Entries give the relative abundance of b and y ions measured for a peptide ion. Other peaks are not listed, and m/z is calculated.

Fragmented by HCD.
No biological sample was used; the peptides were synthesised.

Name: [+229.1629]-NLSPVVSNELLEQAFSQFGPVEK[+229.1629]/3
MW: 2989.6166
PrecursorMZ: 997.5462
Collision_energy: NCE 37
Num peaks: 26
344.213 8 b1
351.223 3 y4(2+)
376.276 43 y1
457.297 12 b2
505.318 35 y2
544.329 42 b3
604.387 4 y3
641.382 1 b4
701.440 55 y4
740.450 60 b5
758.461 100 y5
839.519 70 b6
905.529 48 y6
926.551 21 b7
1033.588 11 y7
1040.594 10 b8
1120.620 23 y8
1169.636 32 b9
1267.688 16 y9
1282.720 25 b10
1338.725 7 y10
1395.804 13 b11
1466.784 2 y11
1524.847 9 b12
1595.827 2 y12
1723.943 1 b14

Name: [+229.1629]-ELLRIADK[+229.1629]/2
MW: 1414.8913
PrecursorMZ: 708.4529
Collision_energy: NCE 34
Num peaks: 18
359.213 18 b1
376.276 100 y1
416.266 1 y5(2+)
463.305 2 b6(2+)
472.297 18 b2
472.808 2 y6(2+)
491.303 21 y2
520.819 13 b7(2+)
529.350 14 y7(2+)
562.340 10 y3
585.381 11 b3
675.424 12 y4
741.482 8 b4
854.566 2 b5
925.603 5 b6
944.609 3 y6
1040.630 58 b7
1057.693 3 y7

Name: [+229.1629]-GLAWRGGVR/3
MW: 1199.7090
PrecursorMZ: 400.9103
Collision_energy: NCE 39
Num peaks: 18
166.108 2 y3(2+)
175.119 94 y1
272.669 4 y5(2+)
274.187 5 y2
287.192 38 b1
331.209 11 y3
365.709 6 y6(2+)
388.230 99 y4
400.276 100 b2
407.250 14 b5(2+)
435.761 6 b6(2+)
457.770 9 y8(2+)
464.272 37 b7(2+)
471.313 98 b3
513.806 16 b8(2+)
544.331 3 y5
657.392 9 b4
927.536 1 b7

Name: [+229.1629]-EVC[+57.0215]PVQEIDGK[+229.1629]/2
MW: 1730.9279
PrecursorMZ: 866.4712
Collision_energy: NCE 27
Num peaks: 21
359.213 37 b1
376.276 6 y1
433.297 100 y2
458.281 32 b2
548.324 14 y3
557.819 3 y8(2+)
618.312 42 b3
637.834 3 y9(2+)
661.408 12 y4
715.365 3 b4
790.451 10 y5
814.433 10 b5
918.509 9 y6
942.492 6 b6
1017.578 2 y7
1071.534 6 b7
1114.631 19 y8
1184.618 3 b8
1274.661 8 y9
1299.645 17 b9
1373.730 5 y10

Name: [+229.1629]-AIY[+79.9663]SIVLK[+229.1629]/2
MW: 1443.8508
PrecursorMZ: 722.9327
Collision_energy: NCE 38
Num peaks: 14
301.207 100 b1
376.276 91 y1
414.291 43 b2
489.360 55 y2
588.428 29 y3
657.321 13 b3
701.512 8 y4
744.353 16 b4
788.544 11 y5
857.437 19 b5
956.506 22 b6
1031.574 9 y6
1069.590 10 b7
1144.658 9 y7

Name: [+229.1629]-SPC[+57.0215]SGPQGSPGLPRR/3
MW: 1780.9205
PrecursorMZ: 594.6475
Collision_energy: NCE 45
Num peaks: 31
175.119 65 y1
214.640 6 y3(2+)
271.182 3 y4(2+)
317.202 74 b1
348.219 20 y6(2+)
391.735 3 y7(2+)
414.255 1 b2
420.246 2 y8(2+)
428.273 10 y3
484.275 5 y9(2+)
532.802 4 y10(2+)
541.357 2 y4
561.312 3 y11(2+)
574.286 33 b3
598.378 5 y5
604.828 2 y12(2+)
661.318 34 b4
684.844 2 y13(2+)
695.431 18 y6
718.339 100 b5
733.370 6 y14(2+)
782.463 4 y7
815.392 1 b6
839.485 10 y8
943.451 4 b7
967.543 2 y9
1000.472 3 b8
1064.596 2 y10
1087.504 2 b9
1121.617 2 y11
1208.649 1 y12

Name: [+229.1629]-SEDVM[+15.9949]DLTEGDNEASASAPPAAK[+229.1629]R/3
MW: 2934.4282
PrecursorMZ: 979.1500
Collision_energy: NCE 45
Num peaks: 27
175.119 14 y1
317.202 10 b1
386.256 4 y5(2+)
434.782 13 y6(2+)
446.245 12 b2
470.301 3 y7(2+)
513.817 1 y8(2+)
532.377 3 y2
561.272 100 b3
603.414 3 y3
628.370 2 y11(2+)
660.340 42 b4
674.451 3 y4
749.912 2 y13(2+)
771.504 13 y5
807.376 5 b5
868.557 37 y6
922.403 24 b6
939.594 9 y7
1026.626 13 y8
1035.487 4 b7
1097.663 8 y9
1136.534 2 b8
1184.695 13 y10
1255.732 7 y11
1384.775 1 y12
1498.818 2 y13

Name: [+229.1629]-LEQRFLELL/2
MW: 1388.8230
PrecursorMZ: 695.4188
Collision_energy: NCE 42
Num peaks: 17
132.102 12 y1
245.186 15 y2
343.254 34 b1
378.732 51 b4(2+)
452.266 12 b5(2+)
472.297 61 b2
508.808 18 b6(2+)
573.329 100 b7(2+)
600.355 22 b3
629.871 19 b8(2+)
756.457 4 b4
790.482 7 y6
903.525 3 b5
918.541 42 y7
1016.609 3 b6
1047.583 22 y8
1145.652 9 b7

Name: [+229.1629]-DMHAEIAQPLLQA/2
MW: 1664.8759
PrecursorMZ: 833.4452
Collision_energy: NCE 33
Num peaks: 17
218.114 16 y2
331.198 15 y3
345.197 35 b1
463.734 90 b6(2+)
476.238 18 b2
499.252 84 b7(2+)
541.334 24 y5
563.282 100 b8(2+)
611.808 21 b9(2+)
613.297 32 b3
668.350 8 b10(2+)
684.334 32 b4
813.376 77 b5
926.460 39 b6
997.497 55 b7
1125.556 48 b8
1335.693 3 b10

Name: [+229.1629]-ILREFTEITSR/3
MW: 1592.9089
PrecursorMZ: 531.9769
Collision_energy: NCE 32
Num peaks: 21
175.119 67 y1
262.151 13 y2
306.723 39 b3(2+)
343.254 20 b1
353.690 3 y6(2+)
363.199 29 y3
371.245 25 b4(2+)
444.779 9 b5(2+)
456.338 18 b2
476.283 68 y4
495.303 8 b6(2+)
559.824 100 b7(2+)
605.325 58 y5
616.366 42 b8(2+)
626.338 16 y10(2+)
666.890 47 b9(2+)
706.373 57 y6
710.406 41 b10(2+)
853.441 31 y7
982.484 22 y8
1118.641 6 b7

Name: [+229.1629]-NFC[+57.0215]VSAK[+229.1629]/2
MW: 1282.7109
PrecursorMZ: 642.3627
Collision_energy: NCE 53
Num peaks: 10
344.213 100 b1
376.276 24 y1
447.313 10 y2
491.282 30 b2
534.345 13 y3
633.413 3 y4
651.312 21 b3
750.381 3 b4
793.444 1 y5
837.413 2 b5